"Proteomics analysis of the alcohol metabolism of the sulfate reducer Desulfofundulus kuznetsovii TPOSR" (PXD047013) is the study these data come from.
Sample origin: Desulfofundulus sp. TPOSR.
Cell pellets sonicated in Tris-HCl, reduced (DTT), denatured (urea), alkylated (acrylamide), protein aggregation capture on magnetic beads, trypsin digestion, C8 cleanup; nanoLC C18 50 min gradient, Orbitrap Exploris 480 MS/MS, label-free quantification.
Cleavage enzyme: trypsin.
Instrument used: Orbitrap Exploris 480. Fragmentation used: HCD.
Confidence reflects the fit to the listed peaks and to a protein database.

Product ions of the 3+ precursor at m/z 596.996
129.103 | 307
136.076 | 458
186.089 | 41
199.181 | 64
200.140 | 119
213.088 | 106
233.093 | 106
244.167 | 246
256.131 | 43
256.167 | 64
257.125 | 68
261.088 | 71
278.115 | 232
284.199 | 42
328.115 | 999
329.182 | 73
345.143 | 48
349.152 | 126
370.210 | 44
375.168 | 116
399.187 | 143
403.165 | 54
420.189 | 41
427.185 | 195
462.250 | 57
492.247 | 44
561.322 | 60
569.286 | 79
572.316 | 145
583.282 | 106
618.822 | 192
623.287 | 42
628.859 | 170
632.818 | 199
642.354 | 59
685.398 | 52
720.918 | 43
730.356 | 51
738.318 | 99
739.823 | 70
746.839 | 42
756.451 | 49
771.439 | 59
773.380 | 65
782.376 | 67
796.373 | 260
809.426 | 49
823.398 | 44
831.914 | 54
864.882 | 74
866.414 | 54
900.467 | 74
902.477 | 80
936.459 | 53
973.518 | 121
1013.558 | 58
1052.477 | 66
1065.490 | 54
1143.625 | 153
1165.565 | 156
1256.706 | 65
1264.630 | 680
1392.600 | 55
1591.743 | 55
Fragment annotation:
m/z 129.103: y1-H2O
m/z 136.076: imm Y
m/z 244.167: y2
m/z 256.167: y5-NH3++
m/z 257.125: internal-NAA
m/z 261.088: b2-NH3
m/z 278.115: b2
m/z 284.199: internal-IIG
m/z 349.152: b3
m/z 370.210: internal-NAAI
m/z 403.165: b4-NH3
m/z 420.189: b4
m/z 572.316: y11++
m/z 628.859: y12++
m/z 685.398: y13++
m/z 720.918: y14++
m/z 771.439: y7
m/z 902.477: y8
m/z 973.518: y9
m/z 1143.625: y11
m/z 1256.706: y12
Potential peptides: {"YNAAIIGLAMNEKGVPK": "very strong"}
Modifications: none | Formula: C80H133N21O23S | Cleavages seen: 9 of 16 | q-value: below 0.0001 | Precursor neutral mass: 1787.966 Da | Order taken from the database: Y1-N2, G7-L8, N11-V15, P16-K17